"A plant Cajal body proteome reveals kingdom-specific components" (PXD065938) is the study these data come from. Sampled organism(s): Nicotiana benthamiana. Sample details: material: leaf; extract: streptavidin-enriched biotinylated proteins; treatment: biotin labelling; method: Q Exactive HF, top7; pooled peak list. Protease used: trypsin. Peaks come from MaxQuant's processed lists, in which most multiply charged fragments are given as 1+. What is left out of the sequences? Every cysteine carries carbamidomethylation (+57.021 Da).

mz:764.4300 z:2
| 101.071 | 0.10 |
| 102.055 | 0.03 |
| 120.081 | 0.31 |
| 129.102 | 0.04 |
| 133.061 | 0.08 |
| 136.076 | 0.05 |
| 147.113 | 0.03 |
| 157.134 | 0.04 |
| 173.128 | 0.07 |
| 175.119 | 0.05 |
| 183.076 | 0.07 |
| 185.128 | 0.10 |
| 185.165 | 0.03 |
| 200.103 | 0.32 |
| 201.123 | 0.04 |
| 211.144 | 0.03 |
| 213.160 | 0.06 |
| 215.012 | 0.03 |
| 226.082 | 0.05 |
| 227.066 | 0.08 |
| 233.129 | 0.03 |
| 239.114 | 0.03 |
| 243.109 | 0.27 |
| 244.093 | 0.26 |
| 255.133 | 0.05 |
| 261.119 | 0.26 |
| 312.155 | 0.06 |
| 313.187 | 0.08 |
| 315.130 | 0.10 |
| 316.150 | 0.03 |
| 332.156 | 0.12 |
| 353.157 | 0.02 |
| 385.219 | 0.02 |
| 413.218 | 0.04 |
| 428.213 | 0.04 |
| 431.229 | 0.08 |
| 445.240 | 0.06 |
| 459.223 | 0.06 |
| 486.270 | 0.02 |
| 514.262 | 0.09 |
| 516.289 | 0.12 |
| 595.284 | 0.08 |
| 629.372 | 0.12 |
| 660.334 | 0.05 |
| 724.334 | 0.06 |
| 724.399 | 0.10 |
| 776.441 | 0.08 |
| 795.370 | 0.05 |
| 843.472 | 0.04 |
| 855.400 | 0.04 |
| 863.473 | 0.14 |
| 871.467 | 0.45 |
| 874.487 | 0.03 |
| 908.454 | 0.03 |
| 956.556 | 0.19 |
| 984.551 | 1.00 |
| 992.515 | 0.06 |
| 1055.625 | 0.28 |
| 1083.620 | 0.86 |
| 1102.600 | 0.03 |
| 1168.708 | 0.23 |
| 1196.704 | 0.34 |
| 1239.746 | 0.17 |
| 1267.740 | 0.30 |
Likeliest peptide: LRDEPLFLVLAQN
Confidence in the match: secure
Mods: none | Formula: C70H114N18O20 | Monoisotopic mass: 1526.8457 Da | Cleavages seen: 9 of 12 | Measured neutral mass: 1526.845 Da | Cleavage: one end was not made by the enzyme | Residues the ladder does not order: L1-D3, P5-L6
Fragment annotation:
| 101.071 | 0.10 | [imm. Q]
| 102.055 | 0.03 | [imm. E]
| 120.081 | 0.31 | [imm. F]
| 129.102 | 0.04 | [unknown]
| 133.061 | 0.08 | [y1]
| 136.076 | 0.05 | [unknown]
| 147.113 | 0.03 | [unknown]
| 157.134 | 0.04 | [int(LA-CO)]
| 173.128 | 0.07 | [unknown]
| 175.119 | 0.05 | [unknown]
| 183.076 | 0.07 | [unknown]
| 185.128 | 0.10 | [int(LA)]
| 185.165 | 0.03 | [int(LV-CO)]
| 200.103 | 0.32 | [int(AQ)]
| 201.123 | 0.04 | [unknown]
| 211.144 | 0.03 | [int(PL)]
| 213.160 | 0.06 | [int(LV)]
| 215.012 | 0.03 | [unknown]
| 226.082 | 0.05 | [unknown]
| 227.066 | 0.08 | [unknown]
| 233.129 | 0.03 | [unknown]
| 239.114 | 0.03 | [unknown]
| 243.109 | 0.27 | [y2-H2O]
| 244.093 | 0.26 | [y2-NH3]
| 255.133 | 0.05 | [unknown]
| 261.119 | 0.26 | [y2]
| 312.155 | 0.06 | [unknown]
| 313.187 | 0.08 | [int(LAQ)]
| 315.130 | 0.10 | [y3-NH3]
| 316.150 | 0.03 | [unknown]
| 332.156 | 0.12 | [y3]
| 353.157 | 0.02 | [unknown]
| 385.219 | 0.02 | [b3]
| 413.218 | 0.04 | [unknown]
| 428.213 | 0.04 | [y4-NH3]
| 431.229 | 0.08 | [unknown]
| 445.240 | 0.06 | [y4]
| 459.223 | 0.06 | [unknown]
| 486.270 | 0.02 | [a4]
| 514.262 | 0.09 | [b4]
| 516.289 | 0.12 | [unknown]
| 595.284 | 0.08 | [unknown]
| 629.372 | 0.12 | [unknown]
| 660.334 | 0.05 | [unknown]
| 724.334 | 0.06 | [unknown]
| 724.399 | 0.10 | [b6]
| 776.441 | 0.08 | [unknown]
| 795.370 | 0.05 | [unknown]
| 843.472 | 0.04 | [a7]
| 855.400 | 0.04 | [unknown]
| 863.473 | 0.14 | [unknown]
| 871.467 | 0.45 | [b7]
| 874.487 | 0.03 | [unknown]
| 908.454 | 0.03 | [unknown]
| 956.556 | 0.19 | [a8]
| 984.551 | 1.00 | [b8]
| 992.515 | 0.06 | [unknown]
| 1055.625 | 0.28 | [a9]
| 1083.620 | 0.86 | [b9]
| 1102.600 | 0.03 | [unknown]
| 1168.708 | 0.23 | [a10]
| 1196.704 | 0.34 | [b10]
| 1239.746 | 0.17 | [a11]
| 1267.740 | 0.30 | [b11]